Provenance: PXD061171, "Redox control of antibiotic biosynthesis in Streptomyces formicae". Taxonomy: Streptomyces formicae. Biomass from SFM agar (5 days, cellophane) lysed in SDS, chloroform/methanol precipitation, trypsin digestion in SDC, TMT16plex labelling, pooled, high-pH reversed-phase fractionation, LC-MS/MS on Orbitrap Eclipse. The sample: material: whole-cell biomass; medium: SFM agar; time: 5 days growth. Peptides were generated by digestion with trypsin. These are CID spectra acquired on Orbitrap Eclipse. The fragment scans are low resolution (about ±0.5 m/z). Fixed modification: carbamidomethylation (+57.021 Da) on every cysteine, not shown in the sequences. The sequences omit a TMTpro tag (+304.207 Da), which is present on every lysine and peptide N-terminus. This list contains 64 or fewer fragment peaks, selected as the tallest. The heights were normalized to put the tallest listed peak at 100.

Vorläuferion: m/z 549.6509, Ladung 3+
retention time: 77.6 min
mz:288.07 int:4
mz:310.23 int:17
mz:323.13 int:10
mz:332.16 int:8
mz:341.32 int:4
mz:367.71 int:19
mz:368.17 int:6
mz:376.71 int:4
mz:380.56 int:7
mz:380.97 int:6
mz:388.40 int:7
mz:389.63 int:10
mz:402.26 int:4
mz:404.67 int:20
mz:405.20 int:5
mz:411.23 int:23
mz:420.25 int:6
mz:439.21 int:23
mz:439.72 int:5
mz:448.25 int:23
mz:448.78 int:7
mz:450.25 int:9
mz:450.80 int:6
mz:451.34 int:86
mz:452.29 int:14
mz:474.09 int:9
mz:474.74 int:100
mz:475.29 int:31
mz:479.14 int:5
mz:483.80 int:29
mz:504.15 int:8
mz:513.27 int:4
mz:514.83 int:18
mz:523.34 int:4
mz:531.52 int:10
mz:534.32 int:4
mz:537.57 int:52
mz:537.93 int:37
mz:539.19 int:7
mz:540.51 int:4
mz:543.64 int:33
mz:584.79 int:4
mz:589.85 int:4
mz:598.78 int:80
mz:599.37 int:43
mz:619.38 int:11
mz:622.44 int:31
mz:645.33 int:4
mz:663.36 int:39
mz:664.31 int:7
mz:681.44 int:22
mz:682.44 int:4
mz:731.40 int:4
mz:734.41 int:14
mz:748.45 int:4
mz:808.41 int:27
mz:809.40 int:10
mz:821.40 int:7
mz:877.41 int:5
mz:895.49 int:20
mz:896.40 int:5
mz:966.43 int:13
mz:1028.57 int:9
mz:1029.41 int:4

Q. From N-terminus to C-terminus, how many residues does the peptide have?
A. Residue count: 9.

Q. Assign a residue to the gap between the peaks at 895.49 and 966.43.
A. Peak-to-peak difference 70.94; matches alanine (A), residue mass 71.04.

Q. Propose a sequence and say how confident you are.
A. AFVWSAETK
Confidence in the match: 0.99

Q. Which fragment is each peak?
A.
y1 +K: 451.34
y3 +ET: 681.44
y3++: 341.32
y4++ +A: 376.71
y5++ +S: 420.25
y6++ +W: 513.27
b2 +AF: 523.34
b3 +V: 622.44
b4 +W: 808.41
b4++: 404.67
b5 +S: 895.49
b5++: 448.25
b6 +A: 966.43
b6++: 483.80
b8++ +ET: 598.78
y2-H2O: 534.32
y3-H2O: 663.36
y4-H2O: 734.41
y4-H2O++: 367.71
y5-H2O++: 411.23
b5-H2O++: 439.21
b6-H2O++: 474.74
b8-H2O++: 589.85
prec-H2O+++: 543.64
y1 isotope: 452.29
y3-H2O isotope: 664.31
y3 isotope: 682.44
b4 isotope: 809.40
b5 isotope: 896.40

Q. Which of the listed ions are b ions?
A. b2, b3, b4, b5, b6 and b8.